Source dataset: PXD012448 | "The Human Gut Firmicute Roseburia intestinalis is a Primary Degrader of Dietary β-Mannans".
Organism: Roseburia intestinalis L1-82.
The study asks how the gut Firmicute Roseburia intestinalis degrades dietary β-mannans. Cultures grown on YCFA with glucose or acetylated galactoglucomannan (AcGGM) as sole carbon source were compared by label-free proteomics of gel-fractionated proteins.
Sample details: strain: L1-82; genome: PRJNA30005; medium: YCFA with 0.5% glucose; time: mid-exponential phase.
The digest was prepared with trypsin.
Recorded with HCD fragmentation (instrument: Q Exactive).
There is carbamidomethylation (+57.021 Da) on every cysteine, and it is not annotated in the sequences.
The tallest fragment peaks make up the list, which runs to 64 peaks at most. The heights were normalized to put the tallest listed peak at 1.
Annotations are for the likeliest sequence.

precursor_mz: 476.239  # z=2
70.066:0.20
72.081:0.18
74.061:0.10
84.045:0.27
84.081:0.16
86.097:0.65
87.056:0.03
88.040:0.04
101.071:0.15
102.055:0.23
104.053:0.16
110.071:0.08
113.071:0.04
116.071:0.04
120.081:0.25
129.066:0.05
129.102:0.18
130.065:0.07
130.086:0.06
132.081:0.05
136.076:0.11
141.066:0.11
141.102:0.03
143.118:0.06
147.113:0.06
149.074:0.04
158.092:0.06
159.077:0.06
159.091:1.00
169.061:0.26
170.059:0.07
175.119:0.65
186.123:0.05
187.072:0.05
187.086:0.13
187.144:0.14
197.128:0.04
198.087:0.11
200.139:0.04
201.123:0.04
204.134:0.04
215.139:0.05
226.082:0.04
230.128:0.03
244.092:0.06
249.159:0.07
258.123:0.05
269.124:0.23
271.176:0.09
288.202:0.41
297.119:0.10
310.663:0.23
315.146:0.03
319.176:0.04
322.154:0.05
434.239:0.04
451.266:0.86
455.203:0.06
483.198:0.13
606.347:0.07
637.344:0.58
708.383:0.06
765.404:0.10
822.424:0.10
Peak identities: 159.09 -> Imm-W | 451.27 -> y3 | 175.12 -> y1 | 86.10 -> Imm-L/I | 637.34 -> y4 | 288.20 -> y2 | 84.05 -> Imm-E-H2O | 169.06 -> b2-H2O | 102.06 -> a1 | 310.66 -> y4-NH3++ | 101.07 -> internal GA-CO | 483.20 -> b5-H2O | 136.08 -> Imm-Y | 297.12 -> b4-H2O | 765.40 -> y6 | 822.42 -> y7 | 271.18 -> y2-NH3 | 159.08 -> a2 | 708.38 -> y5 | 244.09 -> b3 | 158.09 -> y1-NH3 | 129.07 -> internal GA | 187.07 -> b2 | 258.12 -> internal AW | 434.24 -> y3-NH3 | 226.08 -> b3-H2O | 319.18 -> y4++ | 315.15 -> internal GAW | 230.13 -> internal AW-CO
Best candidate: EGGAWYLR, confident
PTMs: none | Bond coverage: 7 of 7 | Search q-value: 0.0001